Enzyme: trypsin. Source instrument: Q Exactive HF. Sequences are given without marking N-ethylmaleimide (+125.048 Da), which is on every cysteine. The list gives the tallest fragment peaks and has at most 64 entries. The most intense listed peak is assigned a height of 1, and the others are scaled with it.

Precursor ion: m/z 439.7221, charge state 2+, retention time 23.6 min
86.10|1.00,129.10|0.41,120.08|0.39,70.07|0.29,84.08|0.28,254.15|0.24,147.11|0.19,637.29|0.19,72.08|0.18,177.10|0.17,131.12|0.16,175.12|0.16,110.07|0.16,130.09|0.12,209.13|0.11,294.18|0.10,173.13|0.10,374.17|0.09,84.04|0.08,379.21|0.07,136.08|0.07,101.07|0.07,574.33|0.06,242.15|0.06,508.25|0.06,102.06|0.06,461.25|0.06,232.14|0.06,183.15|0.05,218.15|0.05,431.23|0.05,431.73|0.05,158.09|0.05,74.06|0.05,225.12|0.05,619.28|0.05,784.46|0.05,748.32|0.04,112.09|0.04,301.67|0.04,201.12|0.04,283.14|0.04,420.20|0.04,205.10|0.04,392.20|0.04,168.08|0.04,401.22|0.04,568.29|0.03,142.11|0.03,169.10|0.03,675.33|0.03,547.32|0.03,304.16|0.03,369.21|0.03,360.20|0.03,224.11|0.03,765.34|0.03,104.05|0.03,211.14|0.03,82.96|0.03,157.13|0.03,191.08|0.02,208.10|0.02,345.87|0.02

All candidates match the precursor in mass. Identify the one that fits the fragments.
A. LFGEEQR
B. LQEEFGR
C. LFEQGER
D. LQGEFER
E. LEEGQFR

Answer: B, LQEEFGR. Matching the b and y ions to the spectrum gives 2 for A, 7 for B, 3 for C, 5 for D and 2 for E.

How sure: confident, 99%
Assigned peaks: {"86.10": "L/I immonium", "120.08": "F immonium", "637.29": "y(5)", "175.12": "y(1)", "374.17": "y(6)-18^2", "84.04": "E-18 immonium", "379.21": "y(3)", "101.07": "Q immonium", "242.15": "b(2)", "508.25": "y(4)", "102.06": "E immonium", "232.14": "y(2)", "158.09": "y(1)-17", "225.12": "b(2)-17", "619.28": "y(5)-18", "748.32": "y(6)-17", "112.09": "R-17 immonium", "765.34": "y(6)"}